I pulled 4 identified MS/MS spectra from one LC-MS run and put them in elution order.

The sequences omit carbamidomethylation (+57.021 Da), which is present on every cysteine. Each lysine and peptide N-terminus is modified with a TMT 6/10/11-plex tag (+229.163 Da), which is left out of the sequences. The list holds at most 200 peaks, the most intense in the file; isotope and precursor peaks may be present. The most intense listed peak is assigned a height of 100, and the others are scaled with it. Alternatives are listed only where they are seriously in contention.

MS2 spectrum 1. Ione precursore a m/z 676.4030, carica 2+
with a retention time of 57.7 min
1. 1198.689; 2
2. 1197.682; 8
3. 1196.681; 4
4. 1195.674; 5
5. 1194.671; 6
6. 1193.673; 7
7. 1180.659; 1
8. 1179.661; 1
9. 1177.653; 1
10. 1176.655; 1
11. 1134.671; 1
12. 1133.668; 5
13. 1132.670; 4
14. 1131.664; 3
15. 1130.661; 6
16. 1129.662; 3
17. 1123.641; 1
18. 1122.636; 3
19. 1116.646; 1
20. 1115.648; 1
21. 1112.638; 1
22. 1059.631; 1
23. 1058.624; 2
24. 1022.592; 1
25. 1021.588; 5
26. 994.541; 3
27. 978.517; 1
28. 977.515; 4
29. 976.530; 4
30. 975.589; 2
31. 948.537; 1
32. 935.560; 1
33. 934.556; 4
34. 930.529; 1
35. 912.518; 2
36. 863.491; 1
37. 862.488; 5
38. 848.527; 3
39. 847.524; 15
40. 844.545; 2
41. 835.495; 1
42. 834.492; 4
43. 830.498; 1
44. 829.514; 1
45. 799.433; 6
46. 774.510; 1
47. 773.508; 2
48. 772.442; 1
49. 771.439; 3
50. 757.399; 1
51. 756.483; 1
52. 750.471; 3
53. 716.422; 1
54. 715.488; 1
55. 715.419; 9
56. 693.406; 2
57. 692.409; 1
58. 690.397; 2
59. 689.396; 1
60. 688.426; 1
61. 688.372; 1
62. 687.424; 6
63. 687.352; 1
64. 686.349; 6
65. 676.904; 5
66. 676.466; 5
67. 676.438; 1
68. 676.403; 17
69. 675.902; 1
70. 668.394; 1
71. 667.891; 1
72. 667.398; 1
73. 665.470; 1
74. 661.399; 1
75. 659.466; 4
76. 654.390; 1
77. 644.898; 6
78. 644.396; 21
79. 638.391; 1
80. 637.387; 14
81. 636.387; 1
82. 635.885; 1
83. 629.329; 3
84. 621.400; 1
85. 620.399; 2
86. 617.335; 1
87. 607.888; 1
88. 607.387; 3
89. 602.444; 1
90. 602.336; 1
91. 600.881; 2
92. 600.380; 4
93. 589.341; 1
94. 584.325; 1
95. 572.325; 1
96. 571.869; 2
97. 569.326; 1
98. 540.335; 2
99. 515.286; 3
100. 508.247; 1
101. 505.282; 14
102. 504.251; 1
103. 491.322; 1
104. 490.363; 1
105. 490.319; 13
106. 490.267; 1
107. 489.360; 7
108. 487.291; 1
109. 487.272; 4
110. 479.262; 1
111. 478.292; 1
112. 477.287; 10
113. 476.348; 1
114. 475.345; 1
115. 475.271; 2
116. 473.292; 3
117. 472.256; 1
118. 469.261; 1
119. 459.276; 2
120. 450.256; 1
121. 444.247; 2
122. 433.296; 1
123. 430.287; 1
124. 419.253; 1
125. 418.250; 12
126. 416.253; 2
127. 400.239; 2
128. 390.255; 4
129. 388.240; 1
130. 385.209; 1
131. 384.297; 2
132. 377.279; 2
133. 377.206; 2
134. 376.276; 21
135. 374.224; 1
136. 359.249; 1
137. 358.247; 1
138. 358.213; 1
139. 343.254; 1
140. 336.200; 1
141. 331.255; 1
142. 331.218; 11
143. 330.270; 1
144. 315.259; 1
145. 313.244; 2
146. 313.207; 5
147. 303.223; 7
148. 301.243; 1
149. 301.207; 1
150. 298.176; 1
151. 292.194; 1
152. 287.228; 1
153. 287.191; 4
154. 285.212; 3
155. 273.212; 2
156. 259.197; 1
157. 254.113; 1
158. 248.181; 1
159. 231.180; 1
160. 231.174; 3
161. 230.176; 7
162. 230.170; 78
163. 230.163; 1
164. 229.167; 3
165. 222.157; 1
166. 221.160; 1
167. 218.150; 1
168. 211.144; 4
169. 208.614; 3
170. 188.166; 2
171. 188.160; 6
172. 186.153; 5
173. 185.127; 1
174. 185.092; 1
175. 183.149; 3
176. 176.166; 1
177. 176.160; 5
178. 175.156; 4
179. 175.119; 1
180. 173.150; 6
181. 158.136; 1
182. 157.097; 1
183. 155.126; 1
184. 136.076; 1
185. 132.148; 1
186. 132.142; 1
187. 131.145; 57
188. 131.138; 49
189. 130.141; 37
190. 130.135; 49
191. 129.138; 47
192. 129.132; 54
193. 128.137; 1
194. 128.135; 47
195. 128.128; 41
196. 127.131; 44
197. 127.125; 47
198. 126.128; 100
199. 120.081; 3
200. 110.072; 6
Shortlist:
#1 TSSPLFNK [almost certain]
Share of listed intensity explained: 74%; Protein: Uncharacterized protein KIAA1671 (KIAA1671, Q9BY89)
Annotated peaks: 120.08 Imm-F, 126.13 reporter ion, 127.13 reporter ion, 127.13 reporter ion, 128.13 reporter ion, 128.14 reporter ion, 128.14 reporter ion, 129.13 reporter ion, 129.14 reporter ion, 130.14 reporter ion, 130.14 reporter ion, 131.14 reporter ion, 131.15 reporter ion, 132.14 reporter ion 13C, 132.15 reporter ion 13C, 230.17 whole tag, 231.17 whole tag 13C, 298.18 int(SPL), 303.22 a(1), 331.22 b(1), 358.21 int(PLF), 359.25 y(1)-NH3, 376.28 y(1), 377.28 y(1) 13C, 385.21 int(SSPL), 390.26 a(2), 400.24 b(2)-H2O, 418.25 b(2), 419.25 b(2) 13C, 472.26 int(PLFN), 473.29 y(2)-NH3, 477.29 a(3), 478.29 a(3) 13C, 487.27 b(3)-H2O, 490.32 y(2), 491.32 y(2) 13C, 505.28 b(3), 584.33 b(4)-H2O, 602.34 b(4), 637.39 y(3), 638.39 y(3) 13C, 667.40 precursor-H2O 2+, 667.89 precursor-NH3 2+, 668.39 precursor-NH3 2+ 13C, 676.40 precursor 2+, 676.90 precursor 2+ 13C, 687.42 a(5), 688.43 a(5) 13C, 715.42 b(5), 716.42 b(5) 13C, 750.47 y(4), 830.50 y(5)-NH3, 834.49 a(6), 835.50 a(6) 13C, 847.52 y(5), 848.53 y(5) 13C, 862.49 b(6), 863.49 b(6) 13C, 934.56 y(6), 935.56 y(6) 13C, 948.54 a(7), 976.53 b(7), 1021.59 y(7), 1022.59 y(7) 13C
Probable second peptide in the scan: M[+15.9949]MANGILK/2 at m/z 676.40, with 489.36 y(2), 508.25 b(2), 602.44 y(3), 659.47 y(4), 773.51 y(5), 844.55 y(6), 975.59 y(7)

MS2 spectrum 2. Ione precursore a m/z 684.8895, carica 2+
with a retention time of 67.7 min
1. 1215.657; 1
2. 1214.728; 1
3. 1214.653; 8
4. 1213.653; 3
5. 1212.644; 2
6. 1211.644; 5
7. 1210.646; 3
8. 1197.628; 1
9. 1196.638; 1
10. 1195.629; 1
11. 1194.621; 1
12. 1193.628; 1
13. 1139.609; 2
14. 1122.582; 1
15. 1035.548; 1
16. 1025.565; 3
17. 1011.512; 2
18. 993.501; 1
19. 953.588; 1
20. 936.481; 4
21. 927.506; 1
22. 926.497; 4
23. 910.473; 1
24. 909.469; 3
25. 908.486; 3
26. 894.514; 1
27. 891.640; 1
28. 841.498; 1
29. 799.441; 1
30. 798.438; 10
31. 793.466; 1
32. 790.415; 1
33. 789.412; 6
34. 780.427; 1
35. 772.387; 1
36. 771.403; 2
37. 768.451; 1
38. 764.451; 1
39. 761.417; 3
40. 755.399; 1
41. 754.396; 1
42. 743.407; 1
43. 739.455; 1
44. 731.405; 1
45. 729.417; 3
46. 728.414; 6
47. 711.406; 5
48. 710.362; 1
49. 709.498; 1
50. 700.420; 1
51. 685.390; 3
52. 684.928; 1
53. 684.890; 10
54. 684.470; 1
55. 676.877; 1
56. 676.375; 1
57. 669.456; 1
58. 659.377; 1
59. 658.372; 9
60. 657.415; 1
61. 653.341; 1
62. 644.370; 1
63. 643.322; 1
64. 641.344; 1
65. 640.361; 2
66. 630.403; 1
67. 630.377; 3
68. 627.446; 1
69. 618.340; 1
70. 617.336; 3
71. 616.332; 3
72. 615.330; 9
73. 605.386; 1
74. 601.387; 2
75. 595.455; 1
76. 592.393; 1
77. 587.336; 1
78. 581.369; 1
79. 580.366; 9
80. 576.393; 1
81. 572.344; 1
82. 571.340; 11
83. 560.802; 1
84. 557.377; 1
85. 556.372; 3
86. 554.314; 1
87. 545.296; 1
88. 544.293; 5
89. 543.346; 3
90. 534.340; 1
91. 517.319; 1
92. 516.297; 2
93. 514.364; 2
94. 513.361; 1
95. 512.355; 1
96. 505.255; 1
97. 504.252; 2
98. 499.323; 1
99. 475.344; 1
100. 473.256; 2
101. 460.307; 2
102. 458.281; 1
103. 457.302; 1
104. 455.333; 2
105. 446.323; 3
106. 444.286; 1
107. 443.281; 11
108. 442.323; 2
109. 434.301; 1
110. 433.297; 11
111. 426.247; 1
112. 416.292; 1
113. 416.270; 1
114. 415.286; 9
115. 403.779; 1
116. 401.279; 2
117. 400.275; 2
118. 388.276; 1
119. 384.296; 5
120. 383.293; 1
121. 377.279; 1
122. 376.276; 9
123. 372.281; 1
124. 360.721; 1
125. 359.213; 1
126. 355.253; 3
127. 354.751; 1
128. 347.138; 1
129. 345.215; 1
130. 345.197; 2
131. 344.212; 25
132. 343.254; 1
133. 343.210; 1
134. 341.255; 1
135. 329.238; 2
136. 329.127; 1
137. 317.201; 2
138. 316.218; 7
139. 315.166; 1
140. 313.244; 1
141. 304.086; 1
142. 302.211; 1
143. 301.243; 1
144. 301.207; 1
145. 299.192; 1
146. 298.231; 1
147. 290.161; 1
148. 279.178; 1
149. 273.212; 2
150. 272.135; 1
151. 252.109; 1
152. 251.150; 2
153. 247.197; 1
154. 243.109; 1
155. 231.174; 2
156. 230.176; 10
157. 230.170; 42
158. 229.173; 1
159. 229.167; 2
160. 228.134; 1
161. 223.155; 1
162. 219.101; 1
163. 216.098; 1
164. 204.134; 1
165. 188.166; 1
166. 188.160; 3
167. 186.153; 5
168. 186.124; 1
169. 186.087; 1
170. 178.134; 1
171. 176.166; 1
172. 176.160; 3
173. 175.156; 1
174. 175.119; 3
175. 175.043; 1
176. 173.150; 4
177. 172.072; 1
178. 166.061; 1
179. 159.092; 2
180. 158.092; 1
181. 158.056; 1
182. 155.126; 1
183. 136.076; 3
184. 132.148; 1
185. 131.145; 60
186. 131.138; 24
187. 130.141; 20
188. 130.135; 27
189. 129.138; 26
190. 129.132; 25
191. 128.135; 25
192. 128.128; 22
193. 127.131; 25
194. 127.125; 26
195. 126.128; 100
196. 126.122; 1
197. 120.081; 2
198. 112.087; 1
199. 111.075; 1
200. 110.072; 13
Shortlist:
#1 NVQSMFGK [almost certain]
Share of listed intensity explained: 73%; Protein: Integrator complex subunit 14 (INTS14, Q96SY0)
Annotated peaks: 120.08 Imm-F, 126.12 reporter ion, 126.13 reporter ion, 127.13 reporter ion, 127.13 reporter ion, 128.13 reporter ion, 128.14 reporter ion, 129.13 reporter ion, 129.14 reporter ion, 130.14 reporter ion, 130.14 reporter ion, 131.14 reporter ion, 131.15 reporter ion, 132.15 reporter ion 13C, 216.10 int(QS), 228.13 int(VQ), 230.17 whole tag, 231.17 whole tag 13C, 315.17 int(VQS), 316.22 a(1), 329.13 int(QSM-H2O), 344.21 b(1), 345.22 b(1) 13C, 347.14 int(QSM), 376.28 y(1), 377.28 y(1) 13C, 415.29 a(2), 416.27 y(2)-NH3, 416.29 a(2) 13C, 433.30 y(2), 434.30 y(2) 13C, 443.28 b(2), 444.29 b(2) 13C, 543.35 a(3), 554.31 b(3)-NH3, 571.34 b(3), 572.34 b(3) 13C, 580.37 y(3), 581.37 y(3) 13C, 630.38 a(4), 640.36 b(4)-H2O, 641.34 b(4)-NH3, 658.37 b(4), 659.38 b(4) 13C, 676.38 precursor-NH3 2+, 676.88 precursor-NH3 2+ 13C, 684.89 precursor 2+, 685.39 precursor 2+ 13C, 711.41 y(4), 761.42 a(5), 771.40 b(5)-H2O, 772.39 b(5)-NH3, 780.43 y(5)-H2O, 789.41 b(5), 790.42 b(5) 13C, 798.44 y(5), 799.44 y(5) 13C, 908.49 y(6)-H2O, 909.47 y(6)-NH3, 910.47 y(6)-NH3 13C, 926.50 y(6), 927.51 y(6) 13C, 936.48 b(6), 993.50 b(7), 1025.57 y(7)

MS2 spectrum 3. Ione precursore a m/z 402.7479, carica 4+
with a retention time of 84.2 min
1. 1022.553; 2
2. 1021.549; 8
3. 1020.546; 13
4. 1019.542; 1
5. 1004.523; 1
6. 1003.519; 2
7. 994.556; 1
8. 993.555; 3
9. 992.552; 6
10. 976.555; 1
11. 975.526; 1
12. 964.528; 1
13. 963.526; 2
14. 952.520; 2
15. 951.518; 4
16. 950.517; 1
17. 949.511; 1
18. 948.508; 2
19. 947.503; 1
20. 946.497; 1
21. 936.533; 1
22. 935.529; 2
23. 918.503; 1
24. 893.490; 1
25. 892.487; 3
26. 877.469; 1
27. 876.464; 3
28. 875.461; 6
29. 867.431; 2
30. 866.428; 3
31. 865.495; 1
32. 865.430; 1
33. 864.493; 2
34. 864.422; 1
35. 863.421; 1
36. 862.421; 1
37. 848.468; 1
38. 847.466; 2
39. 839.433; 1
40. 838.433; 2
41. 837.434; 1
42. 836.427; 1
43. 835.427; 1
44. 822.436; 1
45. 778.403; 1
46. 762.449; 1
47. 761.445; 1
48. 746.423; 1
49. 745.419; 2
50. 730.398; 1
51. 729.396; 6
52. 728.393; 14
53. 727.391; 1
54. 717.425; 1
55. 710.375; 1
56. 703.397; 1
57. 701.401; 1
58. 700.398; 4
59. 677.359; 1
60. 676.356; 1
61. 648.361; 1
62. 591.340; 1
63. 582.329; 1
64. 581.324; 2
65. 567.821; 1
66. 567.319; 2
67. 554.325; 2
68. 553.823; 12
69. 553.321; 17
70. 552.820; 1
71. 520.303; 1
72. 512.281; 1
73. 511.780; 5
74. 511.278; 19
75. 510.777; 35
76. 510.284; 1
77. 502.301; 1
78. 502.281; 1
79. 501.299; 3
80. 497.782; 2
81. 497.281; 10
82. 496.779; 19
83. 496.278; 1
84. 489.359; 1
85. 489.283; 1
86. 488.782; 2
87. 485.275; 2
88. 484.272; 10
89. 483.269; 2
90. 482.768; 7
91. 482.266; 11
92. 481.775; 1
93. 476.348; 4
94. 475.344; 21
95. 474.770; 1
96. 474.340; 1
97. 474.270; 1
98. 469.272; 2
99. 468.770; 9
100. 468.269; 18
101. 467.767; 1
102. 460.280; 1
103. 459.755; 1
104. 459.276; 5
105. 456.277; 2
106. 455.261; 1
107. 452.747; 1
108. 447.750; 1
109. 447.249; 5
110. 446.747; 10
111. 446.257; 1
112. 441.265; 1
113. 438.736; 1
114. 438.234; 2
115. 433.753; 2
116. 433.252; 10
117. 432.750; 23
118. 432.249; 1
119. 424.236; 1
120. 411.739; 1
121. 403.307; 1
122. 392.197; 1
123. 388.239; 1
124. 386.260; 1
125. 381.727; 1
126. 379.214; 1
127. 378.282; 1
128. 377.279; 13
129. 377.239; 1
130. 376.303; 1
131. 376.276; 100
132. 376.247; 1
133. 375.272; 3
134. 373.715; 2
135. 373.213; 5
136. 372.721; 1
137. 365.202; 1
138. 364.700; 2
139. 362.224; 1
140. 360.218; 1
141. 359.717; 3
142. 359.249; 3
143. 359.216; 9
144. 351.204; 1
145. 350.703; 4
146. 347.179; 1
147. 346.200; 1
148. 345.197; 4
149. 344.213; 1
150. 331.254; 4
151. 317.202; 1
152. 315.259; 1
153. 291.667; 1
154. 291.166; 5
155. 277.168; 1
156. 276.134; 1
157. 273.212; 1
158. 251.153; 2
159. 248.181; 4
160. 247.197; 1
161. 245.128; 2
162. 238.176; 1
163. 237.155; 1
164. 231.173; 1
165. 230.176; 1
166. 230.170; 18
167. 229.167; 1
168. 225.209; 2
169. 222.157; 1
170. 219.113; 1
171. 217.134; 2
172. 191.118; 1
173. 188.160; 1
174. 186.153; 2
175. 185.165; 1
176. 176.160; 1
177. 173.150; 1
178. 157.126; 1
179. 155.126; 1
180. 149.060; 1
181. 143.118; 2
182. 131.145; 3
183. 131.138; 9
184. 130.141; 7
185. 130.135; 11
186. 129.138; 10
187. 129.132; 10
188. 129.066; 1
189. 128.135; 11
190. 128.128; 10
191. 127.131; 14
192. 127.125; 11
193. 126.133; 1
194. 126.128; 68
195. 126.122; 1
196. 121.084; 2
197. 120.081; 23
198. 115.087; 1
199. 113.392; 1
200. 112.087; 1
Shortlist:
#1 DRPFFAGLVK [almost certain]
Share of listed intensity explained: 70%
Annotated peaks: 112.09 Imm-R-NH3, 120.08 Imm-F, 121.08 Imm-F 13C, 126.12 reporter ion, 126.13 reporter ion, 126.13 reporter ion, 127.13 reporter ion, 127.13 reporter ion, 128.13 reporter ion, 128.14 reporter ion, 129.07 int(AG), 129.13 reporter ion, 129.14 reporter ion, 130.14 reporter ion, 130.14 reporter ion, 131.14 reporter ion, 131.15 reporter ion, 191.12 int(FA-CO), 217.13 int(PF-CO), 219.11 int(FA), 230.17 whole tag, 231.17 whole tag 13C, 238.18 y(2) 2+, 245.13 int(PF), 251.15 b(2) 2+, 276.13 int(FAG), 291.17 b(3)-NH3 2+, 291.67 b(3)-NH3 2+ 13C, 317.20 a(1), 345.20 b(1), 346.20 b(1) 13C, 359.25 y(1)-NH3, 364.70 b(4)-NH3 2+, 365.20 b(4)-NH3 2+ 13C, 373.21 b(4) 2+, 373.72 b(4) 2+ 13C, 376.28 y(1), 377.28 y(1) 13C, 378.28 y(1) 13C2, 392.20 int(PFF), 438.23 b(5)-NH3 2+, 438.74 b(5)-NH3 2+ 13C, 446.75 b(5) 2+, 447.25 b(5) 2+ 13C, 447.75 b(5) 2+ 13C2, 475.34 y(2), 476.35 y(2) 13C, 482.27 b(6) 2+, 482.77 b(6) 2+ 13C, 483.27 b(6) 2+ 13C2, 484.27 b(2)-NH3, 485.28 b(2)-NH3 13C, 501.30 b(2), 502.30 b(2) 13C, 510.78 b(7) 2+, 511.28 b(7) 2+ 13C, 511.78 b(7) 2+ 13C2, 512.28 b(7) 2+ 13C3, 567.32 b(8) 2+, 567.82 b(8) 2+ 13C, 581.32 b(3)-NH3, 582.33 b(3)-NH3 13C, 717.43 a(4), 728.39 b(4)-NH3, 729.40 b(4)-NH3 13C, 730.40 b(4)-NH3 13C2, 745.42 b(4), 746.42 b(4) 13C, 864.49 a(5), 865.50 a(5) 13C, 875.46 b(5)-NH3, 876.46 b(5)-NH3 13C, 877.47 b(5)-NH3 13C2, 892.49 b(5), 893.49 b(5) 13C, 935.53 a(6), 936.53 a(6) 13C, 946.50 b(6)-NH3, 947.50 b(6)-NH3 13C, 963.53 b(6), 964.53 b(6) 13C, 992.55 a(7), 993.56 a(7) 13C, 994.56 a(7) 13C2, 1003.52 b(7)-NH3, 1004.52 b(7)-NH3 13C, 1020.55 b(7), 1021.55 b(7) 13C, 1022.55 b(7) 13C2

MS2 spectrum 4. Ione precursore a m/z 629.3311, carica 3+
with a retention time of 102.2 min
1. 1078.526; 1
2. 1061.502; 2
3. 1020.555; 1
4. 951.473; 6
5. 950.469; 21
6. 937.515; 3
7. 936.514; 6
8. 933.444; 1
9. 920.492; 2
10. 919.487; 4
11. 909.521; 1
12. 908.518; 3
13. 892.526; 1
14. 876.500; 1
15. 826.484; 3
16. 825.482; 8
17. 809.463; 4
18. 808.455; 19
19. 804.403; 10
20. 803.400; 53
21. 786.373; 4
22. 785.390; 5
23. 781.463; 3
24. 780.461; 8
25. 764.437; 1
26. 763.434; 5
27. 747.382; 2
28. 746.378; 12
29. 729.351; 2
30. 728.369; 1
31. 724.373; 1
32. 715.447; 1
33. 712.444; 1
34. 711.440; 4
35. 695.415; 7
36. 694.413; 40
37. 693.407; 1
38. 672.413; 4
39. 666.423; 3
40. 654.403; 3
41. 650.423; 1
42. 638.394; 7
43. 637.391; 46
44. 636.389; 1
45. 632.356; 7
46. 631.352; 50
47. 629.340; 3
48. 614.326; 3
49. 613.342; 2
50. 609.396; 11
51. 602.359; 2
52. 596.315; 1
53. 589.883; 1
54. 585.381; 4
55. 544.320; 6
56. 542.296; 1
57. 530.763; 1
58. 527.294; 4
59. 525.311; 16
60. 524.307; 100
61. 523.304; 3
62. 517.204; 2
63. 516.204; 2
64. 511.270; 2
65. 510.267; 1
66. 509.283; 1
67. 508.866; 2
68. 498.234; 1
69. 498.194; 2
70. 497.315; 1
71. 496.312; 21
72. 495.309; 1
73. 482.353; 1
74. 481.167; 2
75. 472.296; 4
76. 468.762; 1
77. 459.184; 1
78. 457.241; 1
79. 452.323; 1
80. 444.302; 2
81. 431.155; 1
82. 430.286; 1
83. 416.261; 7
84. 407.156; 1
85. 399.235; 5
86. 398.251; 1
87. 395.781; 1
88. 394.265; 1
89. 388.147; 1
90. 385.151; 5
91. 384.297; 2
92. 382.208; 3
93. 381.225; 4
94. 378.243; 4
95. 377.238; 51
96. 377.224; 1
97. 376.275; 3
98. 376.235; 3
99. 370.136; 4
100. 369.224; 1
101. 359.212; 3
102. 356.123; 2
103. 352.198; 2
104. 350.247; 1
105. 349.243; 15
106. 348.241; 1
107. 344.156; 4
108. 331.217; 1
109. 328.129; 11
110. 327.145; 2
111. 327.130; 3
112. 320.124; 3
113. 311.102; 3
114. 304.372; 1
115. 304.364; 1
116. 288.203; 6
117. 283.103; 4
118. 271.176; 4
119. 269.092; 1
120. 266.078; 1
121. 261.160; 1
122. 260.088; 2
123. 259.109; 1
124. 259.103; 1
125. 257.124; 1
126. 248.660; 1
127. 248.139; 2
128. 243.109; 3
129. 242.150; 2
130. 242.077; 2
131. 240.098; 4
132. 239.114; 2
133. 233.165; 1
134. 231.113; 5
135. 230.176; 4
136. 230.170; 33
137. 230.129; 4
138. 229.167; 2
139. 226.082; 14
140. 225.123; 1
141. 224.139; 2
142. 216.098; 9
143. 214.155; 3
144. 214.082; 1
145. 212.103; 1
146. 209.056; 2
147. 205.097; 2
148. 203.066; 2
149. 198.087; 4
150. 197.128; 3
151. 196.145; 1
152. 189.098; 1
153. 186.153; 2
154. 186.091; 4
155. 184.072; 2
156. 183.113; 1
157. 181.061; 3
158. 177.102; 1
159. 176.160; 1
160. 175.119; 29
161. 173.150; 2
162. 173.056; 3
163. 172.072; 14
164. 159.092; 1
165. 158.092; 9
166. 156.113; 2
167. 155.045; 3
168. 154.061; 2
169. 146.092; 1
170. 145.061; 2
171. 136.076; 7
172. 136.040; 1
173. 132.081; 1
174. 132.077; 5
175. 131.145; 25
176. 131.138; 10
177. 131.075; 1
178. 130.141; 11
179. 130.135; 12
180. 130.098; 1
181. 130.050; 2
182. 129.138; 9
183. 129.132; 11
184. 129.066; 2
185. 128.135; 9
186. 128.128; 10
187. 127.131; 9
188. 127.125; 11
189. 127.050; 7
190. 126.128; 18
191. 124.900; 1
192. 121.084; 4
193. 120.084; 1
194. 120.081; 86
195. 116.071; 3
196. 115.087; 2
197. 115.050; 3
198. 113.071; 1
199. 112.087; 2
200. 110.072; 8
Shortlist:
#1 FFLGNQFGDSQQLR [almost certain]
Share of listed intensity explained: 78%; Protein: Dystonin (DST, Q03001)
Annotated peaks: 112.09 Imm-R-NH3, 120.08 Imm-F, 121.08 Imm-F 13C, 126.13 reporter ion, 127.13 reporter ion, 127.13 reporter ion, 128.13 reporter ion, 128.14 reporter ion, 129.13 reporter ion, 129.14 reporter ion, 130.14 reporter ion, 130.14 reporter ion, 131.14 reporter ion, 131.15 reporter ion, 145.06 int(GD-CO), 158.09 y(1)-NH3, 172.07 int(GN), 173.06 int(GD), 175.12 y(1), 177.10 int(FG-CO), 198.09 int(SQ-H2O), 203.07 int(DS), 205.10 int(FG), 214.16 int(QL-CO), 216.10 int(SQ), 230.17 whole tag, 233.17 int(FL-CO), 242.08 int(GDS-H2O), 242.15 int(QL), 243.11 int(NQ), 257.12 int(QQ), 260.09 int(GDS), 261.16 int(FL), 271.18 y(2)-NH3, 288.20 y(2), 320.12 int(FGD), 344.16 int(SQQ), 349.24 a(1), 350.25 a(1) 13C, 377.24 b(1), 378.24 b(1) 13C, 388.15 int(GDSQ), 398.25 y(3)-H2O, 399.24 y(3)-NH3, 407.16 int(FGDS), 416.26 y(3), 457.24 int(SQQL), 459.18 int(DSQQ), 496.31 a(2), 497.32 a(2) 13C, 524.31 b(2), 525.31 b(2) 13C, 527.29 y(4)-NH3, 530.76 y(9)-H2O 2+, 544.32 y(4), 609.40 a(3), 613.34 y(5)-H2O, 614.33 y(5)-NH3, 631.35 y(5), 632.36 y(5) 13C, 637.39 b(3), 638.39 b(3) 13C, 694.41 b(4), 695.42 b(4) 13C, 728.37 y(6)-H2O, 729.35 y(6)-NH3, 746.38 y(6), 747.38 y(6) 13C, 780.46 a(5), 781.46 a(5) 13C, 785.39 y(7)-H2O, 786.37 y(7)-NH3, 803.40 y(7), 804.40 y(7) 13C, 808.46 b(5), 809.46 b(5) 13C, 908.52 a(6), 909.52 a(6) 13C, 919.49 b(6)-NH3, 920.49 b(6)-NH3 13C, 933.44 y(8)-NH3, 936.51 b(6), 937.52 b(6) 13C, 950.47 y(8), 951.47 y(8) 13C, 1061.50 y(9)-NH3, 1078.53 y(9)

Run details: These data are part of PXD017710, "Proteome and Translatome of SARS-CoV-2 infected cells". Sample from Homo sapiens. Sample conditions: run type: fraction series; material: cells; fraction: 7. Digestion of the proteins employed trypsin. Instrument = Q Exactive HF; fragmentation = HCD.